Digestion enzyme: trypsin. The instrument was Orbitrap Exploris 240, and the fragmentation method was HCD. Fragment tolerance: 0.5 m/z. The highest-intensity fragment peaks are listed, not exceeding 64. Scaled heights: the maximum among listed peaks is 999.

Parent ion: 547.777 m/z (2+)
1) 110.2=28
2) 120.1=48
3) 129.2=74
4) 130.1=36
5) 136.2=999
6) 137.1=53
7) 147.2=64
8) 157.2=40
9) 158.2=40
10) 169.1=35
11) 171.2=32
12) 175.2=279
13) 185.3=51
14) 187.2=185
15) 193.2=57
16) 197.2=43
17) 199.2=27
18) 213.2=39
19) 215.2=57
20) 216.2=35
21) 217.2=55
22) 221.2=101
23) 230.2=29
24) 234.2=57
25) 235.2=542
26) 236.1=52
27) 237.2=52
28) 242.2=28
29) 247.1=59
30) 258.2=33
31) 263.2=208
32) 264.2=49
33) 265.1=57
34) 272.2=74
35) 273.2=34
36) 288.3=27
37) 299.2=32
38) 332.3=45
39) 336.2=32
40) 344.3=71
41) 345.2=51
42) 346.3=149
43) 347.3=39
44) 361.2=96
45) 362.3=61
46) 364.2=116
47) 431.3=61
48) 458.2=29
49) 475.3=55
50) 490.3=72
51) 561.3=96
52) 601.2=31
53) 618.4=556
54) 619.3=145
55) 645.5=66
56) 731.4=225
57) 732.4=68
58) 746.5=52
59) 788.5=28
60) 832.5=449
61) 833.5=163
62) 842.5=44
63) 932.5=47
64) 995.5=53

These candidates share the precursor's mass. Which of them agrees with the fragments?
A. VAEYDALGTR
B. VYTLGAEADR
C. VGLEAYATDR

VYTLGAEADR, choice B. The matched b and y ions number 3 for A, 10 for B and 3 for C.

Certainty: 0.99
Assigned peaks: [(175.2, "y1"), (361.2, "y3"), (490.3, "y4"), (561.3, "y5"), (618.4, "y6"), (731.4, "y7"), (832.5, "y8"), (995.5, "y9"), (263.2, "b2"), (364.2, "b3"), (157.2, "y1-H2O"), (344.3, "y3-NH3"), (601.2, "y6-NH3"), (346.3, "b3-H2O"), (235.2, "a2"), (336.2, "a3"), (136.2, "Imm-Y"), (619.3, "y6 isotope"), (732.4, "y7 isotope"), (833.5, "y8 isotope")]